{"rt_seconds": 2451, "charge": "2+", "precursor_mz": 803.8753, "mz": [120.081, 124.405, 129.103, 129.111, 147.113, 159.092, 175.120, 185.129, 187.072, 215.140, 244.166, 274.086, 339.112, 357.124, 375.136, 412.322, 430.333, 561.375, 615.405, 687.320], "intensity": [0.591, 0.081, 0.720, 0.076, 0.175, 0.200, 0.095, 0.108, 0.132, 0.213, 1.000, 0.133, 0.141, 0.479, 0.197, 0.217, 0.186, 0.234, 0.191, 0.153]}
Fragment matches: y1-H2O (129.10), y1 (147.11), imm(W) (159.09), internal AI (185.13), internal TL (215.14), y2 (244.17), b2 (274.09), b3-H2O (357.12), b3 (375.14), b6 (687.32)
Proposed peptides:
#1 [+27.9949]-MNTLQAIWMMDPK | 40%
#2 other | 60%

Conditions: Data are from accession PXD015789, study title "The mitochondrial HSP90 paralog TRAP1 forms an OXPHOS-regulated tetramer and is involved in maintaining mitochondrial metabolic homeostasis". The sample was sourced from Homo sapiens. Experimental condition: strain: HEK293T; material: mitochondrial lysate pull-down; treatment: bait: TRAP1 wild type. Digestion: trypsin. Acquisition details: instrument Q Exactive, fragmentation HCD.